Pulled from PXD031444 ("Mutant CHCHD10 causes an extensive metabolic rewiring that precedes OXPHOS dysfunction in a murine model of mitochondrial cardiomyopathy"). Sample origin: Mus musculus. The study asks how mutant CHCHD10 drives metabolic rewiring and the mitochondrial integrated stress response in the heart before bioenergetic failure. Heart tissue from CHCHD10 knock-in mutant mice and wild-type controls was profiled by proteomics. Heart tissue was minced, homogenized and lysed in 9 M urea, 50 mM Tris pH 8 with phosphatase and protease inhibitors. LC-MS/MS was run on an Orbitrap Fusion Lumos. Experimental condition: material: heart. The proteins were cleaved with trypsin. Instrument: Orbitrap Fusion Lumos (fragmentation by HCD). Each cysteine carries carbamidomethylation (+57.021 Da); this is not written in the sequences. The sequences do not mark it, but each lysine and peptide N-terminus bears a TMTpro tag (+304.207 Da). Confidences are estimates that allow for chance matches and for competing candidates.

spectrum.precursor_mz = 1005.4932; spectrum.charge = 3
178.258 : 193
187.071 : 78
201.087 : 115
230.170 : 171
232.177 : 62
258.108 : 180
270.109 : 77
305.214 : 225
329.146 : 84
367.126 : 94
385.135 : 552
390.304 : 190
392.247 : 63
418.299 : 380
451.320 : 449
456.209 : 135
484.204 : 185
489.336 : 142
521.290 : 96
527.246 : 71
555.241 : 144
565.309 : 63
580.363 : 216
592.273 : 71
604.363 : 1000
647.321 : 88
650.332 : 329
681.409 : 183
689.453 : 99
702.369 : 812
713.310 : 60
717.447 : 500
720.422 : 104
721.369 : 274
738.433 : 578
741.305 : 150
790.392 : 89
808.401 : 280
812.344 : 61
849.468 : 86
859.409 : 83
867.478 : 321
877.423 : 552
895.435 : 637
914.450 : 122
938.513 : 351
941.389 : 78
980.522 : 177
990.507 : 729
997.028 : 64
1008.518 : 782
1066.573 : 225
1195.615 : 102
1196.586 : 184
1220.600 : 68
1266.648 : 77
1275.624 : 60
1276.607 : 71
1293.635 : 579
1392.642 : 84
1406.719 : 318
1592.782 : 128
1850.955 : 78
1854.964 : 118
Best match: SEEASSLPN[+0.9840]GDVAGEAEGAAEGTEK
Confidence in the match: high, 95%
Modified residues: deamidation on N9 | Protein: SH3 domain-binding glutamic acid-rich protein (Sh3bgr, Q9WUZ7) | Protein's organism: Mus musculus
Assigned peaks: internal-GE at 187.071 | internal-EA at 201.087 | internal-AGE at 258.108 | internal-PN[+0.9840]G at 270.109 | tag ion at 305.214 | internal-AGEA at 329.146 | internal-PN[+0.9840]GD at 385.135 | b1 at 392.247 | y1 at 451.320 | internal-PN[+0.9840]GDV at 484.204 | b2 at 521.290 | internal-PN[+0.9840]GDVA at 555.241 | y2 at 580.363 | b3 at 650.332 | y3 at 681.409 | y4-H2O at 720.422 | b4 at 721.369 | y4 at 738.433 | b5-H2O at 790.392 | b5 at 808.401 | y5-H2O at 849.468 | y5 at 867.478 | b6-H2O at 877.423 | b6 at 895.435 | y6 at 938.513 | a7 at 980.522 | b7-H2O at 990.507 | b7 at 1008.518 | y8 at 1066.573 | y9 at 1195.615 | b9 at 1220.600 | y10 at 1266.648 | b11 at 1392.642